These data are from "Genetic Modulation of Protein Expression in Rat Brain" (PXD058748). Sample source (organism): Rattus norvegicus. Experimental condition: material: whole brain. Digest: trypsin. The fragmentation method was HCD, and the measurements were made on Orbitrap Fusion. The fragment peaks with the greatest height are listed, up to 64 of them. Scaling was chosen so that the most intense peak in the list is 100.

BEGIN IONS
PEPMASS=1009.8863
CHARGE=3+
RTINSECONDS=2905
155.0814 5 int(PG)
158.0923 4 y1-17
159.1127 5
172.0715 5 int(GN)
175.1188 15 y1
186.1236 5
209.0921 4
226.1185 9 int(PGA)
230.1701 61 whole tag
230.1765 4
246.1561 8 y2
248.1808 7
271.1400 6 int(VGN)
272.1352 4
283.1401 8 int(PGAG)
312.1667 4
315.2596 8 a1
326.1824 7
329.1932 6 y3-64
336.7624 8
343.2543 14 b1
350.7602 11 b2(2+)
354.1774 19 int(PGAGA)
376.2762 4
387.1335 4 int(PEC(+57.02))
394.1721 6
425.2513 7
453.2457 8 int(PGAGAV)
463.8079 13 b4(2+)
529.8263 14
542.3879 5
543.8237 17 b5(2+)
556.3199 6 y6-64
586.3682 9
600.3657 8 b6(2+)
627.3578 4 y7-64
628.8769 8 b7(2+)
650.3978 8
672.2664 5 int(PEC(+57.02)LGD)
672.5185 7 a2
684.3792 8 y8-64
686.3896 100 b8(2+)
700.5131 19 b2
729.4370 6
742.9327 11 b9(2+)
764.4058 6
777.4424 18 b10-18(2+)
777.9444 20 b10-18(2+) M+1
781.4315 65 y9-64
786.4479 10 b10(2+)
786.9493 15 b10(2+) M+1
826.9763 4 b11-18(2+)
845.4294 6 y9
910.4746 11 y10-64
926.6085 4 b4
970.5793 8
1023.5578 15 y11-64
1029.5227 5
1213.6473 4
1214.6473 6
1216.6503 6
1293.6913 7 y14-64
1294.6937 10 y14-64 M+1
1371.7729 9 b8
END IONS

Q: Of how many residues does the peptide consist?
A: 25 amino acid residues.

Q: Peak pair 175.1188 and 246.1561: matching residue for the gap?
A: gap=71.0373; residue=alanine (A); residue mass=71.0371

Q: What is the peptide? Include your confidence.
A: (+229.16)-LK(+229.16)PEC(+57.02)LGDISVGNVLEPGAGAVM(+15.99)AR - confident

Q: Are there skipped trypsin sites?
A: No missed cleavages.